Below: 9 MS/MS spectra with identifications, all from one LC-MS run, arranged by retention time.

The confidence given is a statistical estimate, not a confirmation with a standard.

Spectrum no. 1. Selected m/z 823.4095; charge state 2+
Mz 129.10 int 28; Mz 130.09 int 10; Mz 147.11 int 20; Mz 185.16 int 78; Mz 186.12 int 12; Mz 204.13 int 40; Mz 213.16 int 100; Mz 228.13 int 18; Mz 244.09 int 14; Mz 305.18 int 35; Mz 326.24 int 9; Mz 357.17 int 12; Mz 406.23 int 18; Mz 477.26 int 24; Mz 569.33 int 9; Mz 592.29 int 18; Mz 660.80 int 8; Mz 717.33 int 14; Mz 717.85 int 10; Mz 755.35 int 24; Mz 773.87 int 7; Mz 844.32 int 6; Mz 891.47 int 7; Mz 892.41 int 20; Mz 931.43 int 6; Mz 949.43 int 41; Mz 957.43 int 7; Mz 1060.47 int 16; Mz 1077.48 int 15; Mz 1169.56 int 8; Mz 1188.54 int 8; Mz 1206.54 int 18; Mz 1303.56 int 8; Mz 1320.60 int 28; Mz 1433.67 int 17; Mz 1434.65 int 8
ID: VLLNEQGHYDATTGK
Match probability: 99%
Explained peaks: 213.16 [b2], 185.16 [a2], 949.43 [y9], 204.13 [y2], 305.18 [y3], 1320.60 [y12], 129.10 [y1-H2O], 477.26 [y5], 755.35 [y7], 147.11 [y1], 892.41 [y8], 406.23 [y4], 592.29 [y6], 1206.54 [y11], 228.13 [int(LN)], 1433.67 [y13], 1060.47 [y10-NH3], 1077.48 [y10], 244.09 [int(NE)], 717.33 [y13(2+)], 186.12 [y2-H2O], 357.17 [int(LNE)], 130.09 [y1-NH3], 569.33 [b5], 326.24 [b3], 1303.56 [y12-NH3], 1169.56 [b10], 1188.54 [y11-H2O], 660.80 [y12(2+)], 891.47 [b8], 773.87 [y14(2+)], 931.43 [y9-H2O]

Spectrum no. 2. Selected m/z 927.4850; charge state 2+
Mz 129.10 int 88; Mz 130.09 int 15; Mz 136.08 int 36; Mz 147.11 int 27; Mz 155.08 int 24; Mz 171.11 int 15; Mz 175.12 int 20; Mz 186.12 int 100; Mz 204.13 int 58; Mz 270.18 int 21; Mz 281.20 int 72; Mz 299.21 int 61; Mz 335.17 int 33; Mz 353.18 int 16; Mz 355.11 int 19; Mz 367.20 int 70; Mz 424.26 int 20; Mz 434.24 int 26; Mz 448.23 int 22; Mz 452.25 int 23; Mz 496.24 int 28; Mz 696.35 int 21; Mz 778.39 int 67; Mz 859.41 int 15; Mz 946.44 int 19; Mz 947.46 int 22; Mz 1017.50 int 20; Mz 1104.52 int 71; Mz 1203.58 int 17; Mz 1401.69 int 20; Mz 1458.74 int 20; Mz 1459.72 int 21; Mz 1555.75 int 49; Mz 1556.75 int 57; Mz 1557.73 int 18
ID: GKLPGPTVSASYSLEYGK
Match probability: 99%
Explained peaks: 186.12 [b2], 129.10 [y1-H2O], 281.20 [b3-H2O], 1104.52 [y10], 367.20 [y3], 778.39 [y15(2+)], 299.21 [b3], 204.13 [y2], 1556.75 [y15 M+1], 1555.75 [y15], 136.08 [immonium Y], 496.24 [y4], 147.11 [y1], 155.08 [int(PG)], 452.25 [int(PGPTV)], 696.35 [y6], 1401.69 [y13], 1017.50 [y9], 1458.74 [y14], 946.44 [y8], 1203.58 [y11], 130.09 [y1-NH3], 859.41 [y7]

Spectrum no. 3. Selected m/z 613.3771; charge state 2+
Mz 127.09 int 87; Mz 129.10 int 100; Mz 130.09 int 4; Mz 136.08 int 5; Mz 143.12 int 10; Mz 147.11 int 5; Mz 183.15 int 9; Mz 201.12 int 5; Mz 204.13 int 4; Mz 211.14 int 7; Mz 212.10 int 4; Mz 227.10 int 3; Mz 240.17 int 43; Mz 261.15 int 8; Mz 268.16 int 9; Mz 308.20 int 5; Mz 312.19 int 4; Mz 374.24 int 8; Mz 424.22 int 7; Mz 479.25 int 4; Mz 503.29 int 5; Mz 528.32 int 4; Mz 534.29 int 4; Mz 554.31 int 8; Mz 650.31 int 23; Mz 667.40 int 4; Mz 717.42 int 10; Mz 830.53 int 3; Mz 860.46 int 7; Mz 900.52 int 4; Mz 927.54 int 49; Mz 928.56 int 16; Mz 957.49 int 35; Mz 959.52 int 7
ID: GIKPITLELGGK
Match probability: 99%
Explained peaks: 129.10 [y1-H2O], 927.54 [y9], 143.12 [a2], 717.42 [y7], 374.24 [y4], 261.15 [y3], 554.31 [int(PITLE)], 503.29 [y5], 147.11 [y1], 312.19 [int(PIT)], 130.09 [y1-NH3], 204.13 [y2], 667.40 [int(PITLEL)], 528.32 [y10(2+)]

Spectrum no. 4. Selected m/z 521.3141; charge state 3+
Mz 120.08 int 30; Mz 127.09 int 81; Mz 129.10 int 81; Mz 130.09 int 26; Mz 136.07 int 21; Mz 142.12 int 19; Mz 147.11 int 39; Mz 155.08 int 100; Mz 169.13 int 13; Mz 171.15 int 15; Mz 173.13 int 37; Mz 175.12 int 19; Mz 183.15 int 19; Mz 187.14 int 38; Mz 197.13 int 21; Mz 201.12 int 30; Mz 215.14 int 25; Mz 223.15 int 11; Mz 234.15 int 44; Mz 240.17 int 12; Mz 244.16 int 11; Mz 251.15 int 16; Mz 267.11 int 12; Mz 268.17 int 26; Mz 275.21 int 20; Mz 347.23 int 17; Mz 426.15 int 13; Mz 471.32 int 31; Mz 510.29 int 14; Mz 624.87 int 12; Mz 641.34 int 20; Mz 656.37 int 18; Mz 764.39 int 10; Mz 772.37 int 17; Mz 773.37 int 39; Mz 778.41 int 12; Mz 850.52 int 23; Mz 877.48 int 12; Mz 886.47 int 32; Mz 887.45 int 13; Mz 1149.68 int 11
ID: ITVVDAIHEIPVKK
Match probability: 99%
Explained peaks: 129.10 [y1-H2O], 147.11 [y1], 187.14 [a2], 471.32 [y4], 130.09 [y1-NH3], 215.14 [b2], 850.52 [y7], 197.13 [b2-H2O], 275.21 [y2], 510.29 [b5-H2O], 624.87 [y11(2+)], 1149.68 [y10]

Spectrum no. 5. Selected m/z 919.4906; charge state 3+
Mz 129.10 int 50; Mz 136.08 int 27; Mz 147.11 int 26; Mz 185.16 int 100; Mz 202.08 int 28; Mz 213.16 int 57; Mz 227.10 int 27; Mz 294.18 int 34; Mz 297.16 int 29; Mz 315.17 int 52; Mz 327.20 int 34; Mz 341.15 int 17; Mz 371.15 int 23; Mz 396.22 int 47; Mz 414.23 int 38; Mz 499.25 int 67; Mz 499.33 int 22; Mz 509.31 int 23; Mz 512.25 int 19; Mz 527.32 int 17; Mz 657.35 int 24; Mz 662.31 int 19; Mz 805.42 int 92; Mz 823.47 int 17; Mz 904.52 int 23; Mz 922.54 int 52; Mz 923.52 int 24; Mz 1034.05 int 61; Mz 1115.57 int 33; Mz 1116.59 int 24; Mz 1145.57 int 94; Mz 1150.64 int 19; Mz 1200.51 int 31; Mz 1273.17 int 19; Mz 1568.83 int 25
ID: LVNSLYPEGSKPVKVPENPPSMVFK
Match probability: 90%
Explained peaks: 185.16 [a2], 1145.57 [y10], 805.42 [y7], 499.25 [int(PEGSK)], 1034.05 [y19(2+)], 213.16 [b2], 129.10 [y1-H2O], 396.22 [b4-H2O], 414.23 [b4], 294.18 [y2], 327.20 [b3], 1115.57 [y20(2+)], 297.16 [y5-H2O(2+)], 202.08 [int(NS)], 227.10 [int(PE)], 136.08 [immonium Y], 147.11 [y1], 1568.83 [y14], 371.15 [int(PEGS)], 509.31 [b5-H2O], 512.25 [int(PPSMV)], 527.32 [b5]

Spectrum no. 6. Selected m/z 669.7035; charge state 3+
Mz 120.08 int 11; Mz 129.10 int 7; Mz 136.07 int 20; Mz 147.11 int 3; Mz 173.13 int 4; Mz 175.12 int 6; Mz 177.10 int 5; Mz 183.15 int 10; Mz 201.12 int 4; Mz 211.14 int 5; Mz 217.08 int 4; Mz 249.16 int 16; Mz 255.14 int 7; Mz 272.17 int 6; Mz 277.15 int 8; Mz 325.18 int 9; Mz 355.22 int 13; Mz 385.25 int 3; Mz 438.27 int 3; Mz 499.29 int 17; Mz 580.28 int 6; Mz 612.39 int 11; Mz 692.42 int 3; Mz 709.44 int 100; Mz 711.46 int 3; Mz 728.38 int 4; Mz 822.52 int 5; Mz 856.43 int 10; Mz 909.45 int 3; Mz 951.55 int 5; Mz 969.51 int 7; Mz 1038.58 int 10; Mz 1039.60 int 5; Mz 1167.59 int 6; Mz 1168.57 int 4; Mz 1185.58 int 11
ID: LYLSHNQLSEIPLNLPR
Match probability: 99%
Explained peaks: 709.44 [y6], 136.07 [immonium Y], 499.29 [y4], 249.16 [a2], 355.22 [y6(2+)], 1185.58 [b10], 612.39 [y5], 856.43 [b7], 183.15 [int(IP-CO)], 1038.58 [y9], 325.18 [int(PLN)], 277.15 [b2], 969.51 [b8], 255.14 [y2-NH3], 272.17 [y2], 1167.59 [b10-H2O], 175.12 [y1], 822.52 [y7], 951.55 [y8], 211.14 [int(IP)], 1168.57 [b10-NH3], 217.08 [int(SE)], 173.13 [int(LS-CO)], 728.38 [b6], 201.12 [int(LS)], 438.27 [int(IPLN)], 385.25 [y3], 692.42 [y6-NH3]

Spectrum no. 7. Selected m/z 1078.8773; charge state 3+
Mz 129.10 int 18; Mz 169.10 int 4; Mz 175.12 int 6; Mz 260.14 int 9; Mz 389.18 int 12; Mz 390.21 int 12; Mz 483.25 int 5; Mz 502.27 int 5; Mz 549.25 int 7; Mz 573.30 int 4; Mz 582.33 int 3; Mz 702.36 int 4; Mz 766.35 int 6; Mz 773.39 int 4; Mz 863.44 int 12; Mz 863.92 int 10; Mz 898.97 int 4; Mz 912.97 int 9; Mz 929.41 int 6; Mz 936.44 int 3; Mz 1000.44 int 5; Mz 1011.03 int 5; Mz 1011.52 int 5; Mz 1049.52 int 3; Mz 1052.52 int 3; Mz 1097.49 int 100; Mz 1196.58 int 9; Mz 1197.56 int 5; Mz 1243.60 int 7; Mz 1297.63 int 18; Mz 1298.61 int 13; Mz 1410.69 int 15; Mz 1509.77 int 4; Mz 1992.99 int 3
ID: MKEIAEAYLGHPVTNAVITVPAYFNDSQR
Match probability: 99%
Explained peaks: 1097.49 [y9], 1297.63 [y11], 1410.69 [y12], 389.18 [b3], 390.21 [y3], 863.44 [b16(2+)], 1196.58 [y10], 260.14 [b2], 912.97 [b17(2+)], 549.25 [y9(2+)], 1243.60 [b11], 929.41 [y7], 175.12 [y1], 766.35 [y6], 1011.52 [b19-NH3(2+)], 1000.44 [y8], 502.27 [b4], 483.25 [int(PVTNA)], 1011.03 [b19-H2O(2+)], 573.30 [b5], 169.10 [int(PA)], 1509.77 [y13], 773.39 [b7], 702.36 [b6], 582.33 [int(PVTNAV)], 936.44 [b8], 1049.52 [b9]

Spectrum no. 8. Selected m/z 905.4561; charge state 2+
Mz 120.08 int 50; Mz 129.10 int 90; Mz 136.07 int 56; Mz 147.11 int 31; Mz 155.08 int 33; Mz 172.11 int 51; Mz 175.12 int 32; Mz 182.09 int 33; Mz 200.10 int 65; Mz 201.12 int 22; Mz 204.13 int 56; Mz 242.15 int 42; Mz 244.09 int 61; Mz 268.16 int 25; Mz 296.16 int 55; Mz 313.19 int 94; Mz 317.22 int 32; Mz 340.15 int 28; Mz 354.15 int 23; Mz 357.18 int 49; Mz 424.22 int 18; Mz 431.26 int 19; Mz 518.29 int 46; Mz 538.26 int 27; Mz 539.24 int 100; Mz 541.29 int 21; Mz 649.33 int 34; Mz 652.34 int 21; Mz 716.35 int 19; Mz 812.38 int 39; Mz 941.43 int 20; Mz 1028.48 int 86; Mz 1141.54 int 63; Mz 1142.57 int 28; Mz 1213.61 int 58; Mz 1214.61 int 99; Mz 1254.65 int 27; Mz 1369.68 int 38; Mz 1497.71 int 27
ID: QALQDLLSEYMSNIGK
Match probability: 99%
Explained peaks: 539.24 [b5-NH3], 313.19 [b3], 129.10 [y1-H2O], 1028.48 [y9], 200.10 [b2], 1141.54 [y10], 244.09 [int(QD)], 204.13 [y2], 136.07 [immonium Y], 296.16 [b3-NH3], 172.11 [a2], 357.18 [int(LQD)], 518.29 [y5], 242.15 [int(LQ)], 812.38 [y7], 1369.68 [y12], 649.33 [y6], 182.09 [b2-H2O], 317.22 [y3], 147.11 [y1], 538.26 [b5-H2O], 1254.65 [y11], 1497.71 [y13], 201.12 [int(LS)], 652.34 [b6-NH3], 941.43 [y8], 431.26 [y4], 424.22 [b4-NH3]

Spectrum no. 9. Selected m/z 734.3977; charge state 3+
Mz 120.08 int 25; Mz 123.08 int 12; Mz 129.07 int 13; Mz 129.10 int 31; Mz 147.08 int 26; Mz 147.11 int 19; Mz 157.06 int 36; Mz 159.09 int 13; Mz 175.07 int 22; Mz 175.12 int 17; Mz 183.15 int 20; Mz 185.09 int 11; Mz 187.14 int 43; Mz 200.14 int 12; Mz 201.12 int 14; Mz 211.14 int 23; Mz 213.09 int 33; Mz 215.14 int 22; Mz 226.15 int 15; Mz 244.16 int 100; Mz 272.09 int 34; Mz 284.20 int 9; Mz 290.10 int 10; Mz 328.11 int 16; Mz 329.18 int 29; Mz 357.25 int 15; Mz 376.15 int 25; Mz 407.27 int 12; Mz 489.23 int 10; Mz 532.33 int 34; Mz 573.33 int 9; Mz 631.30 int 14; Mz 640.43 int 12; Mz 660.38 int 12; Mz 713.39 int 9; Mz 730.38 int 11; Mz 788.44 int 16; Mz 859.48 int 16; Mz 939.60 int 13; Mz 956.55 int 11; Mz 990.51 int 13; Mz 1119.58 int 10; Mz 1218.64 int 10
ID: SSDPDYLAAVDKWLAVLLPK
Match probability: 90%
Explained peaks: 244.16 [y2], 157.06 [b2-H2O], 272.09 [b3-H2O], 129.10 [y1-H2O], 147.08 [a2], 376.15 [int(PDY)], 175.07 [b2], 147.11 [y1], 328.11 [int(DPD)], 226.15 [y2-H2O], 357.25 [y3], 939.60 [y8], 159.09 [immonium W], 640.43 [y6], 956.55 [y17(2+)], 290.10 [b3], 489.23 [int(PDYL)], 284.20 [int(LAV)]

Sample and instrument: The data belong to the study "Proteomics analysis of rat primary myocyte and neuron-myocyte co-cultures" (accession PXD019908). The sample under study is from Rattus norvegicus. Digestion: trypsin. Instrument of acquisition: Q Exactive.